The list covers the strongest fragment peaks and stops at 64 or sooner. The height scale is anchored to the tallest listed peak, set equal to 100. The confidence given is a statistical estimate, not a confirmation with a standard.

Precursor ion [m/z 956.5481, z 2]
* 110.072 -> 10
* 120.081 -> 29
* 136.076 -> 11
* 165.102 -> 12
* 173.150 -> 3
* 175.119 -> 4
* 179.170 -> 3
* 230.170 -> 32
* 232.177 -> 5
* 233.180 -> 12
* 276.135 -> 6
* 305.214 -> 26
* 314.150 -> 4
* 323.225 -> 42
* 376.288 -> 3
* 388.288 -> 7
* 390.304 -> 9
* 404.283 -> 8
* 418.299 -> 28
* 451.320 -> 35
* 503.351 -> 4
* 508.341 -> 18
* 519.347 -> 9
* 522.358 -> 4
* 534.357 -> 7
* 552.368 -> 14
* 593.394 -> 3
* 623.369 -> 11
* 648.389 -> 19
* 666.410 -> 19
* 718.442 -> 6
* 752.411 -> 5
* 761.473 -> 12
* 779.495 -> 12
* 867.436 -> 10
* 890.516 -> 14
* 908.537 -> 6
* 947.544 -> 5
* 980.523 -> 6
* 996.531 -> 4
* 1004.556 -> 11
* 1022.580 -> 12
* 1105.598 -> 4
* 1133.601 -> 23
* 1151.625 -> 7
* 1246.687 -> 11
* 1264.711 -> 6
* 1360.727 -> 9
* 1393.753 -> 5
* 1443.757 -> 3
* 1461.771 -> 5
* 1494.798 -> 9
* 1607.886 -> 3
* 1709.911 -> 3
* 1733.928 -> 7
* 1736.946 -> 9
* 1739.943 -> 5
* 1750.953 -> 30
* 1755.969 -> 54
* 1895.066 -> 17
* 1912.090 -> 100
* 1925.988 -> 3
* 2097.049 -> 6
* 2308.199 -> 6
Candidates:
* (+304.21)-LTELENELNTK(+304.21) - confident, 99%
Elemental formula: C71[13C]14H144N16[15N]4O28; Monoisotopic mass: 1911.0810 Da; Organism: Python bivittatus; Residues whose order the peaks leave open: none
Peak identities: 305.214 tag ion, 390.304 a1+, 418.299 b1+, 451.320 y1+, 519.347 b2+, 534.357 y2-H2O+, 552.368 y2+, 648.389 b3+, 666.410 y3+, 761.473 b4+, 779.495 y4+, 890.516 b5+, 908.537 y5+, 947.544 p-H2O++, 1004.556 b6+, 1022.580 y6+, 1133.601 b7+, 1151.625 y7+, 1246.687 b8+, 1264.711 y8+, 1360.727 b9+, 1393.753 y9+, 1443.757 b10-H2O+, 1461.771 b10+, 1494.798 y10+, 1912.090 p+

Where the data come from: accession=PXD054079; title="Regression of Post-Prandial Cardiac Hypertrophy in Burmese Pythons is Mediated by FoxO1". Sample: Python bivittatus. Sample details: material: heart ventricle tissue; mixed: pooled feeding timepoints (TMT multiplex). The digesting enzyme was trypsin. Data were collected on Q Exactive HF-X. Multiply charged fragments may be listed at their singly charged m/z, since the data were charge-deconvoluted.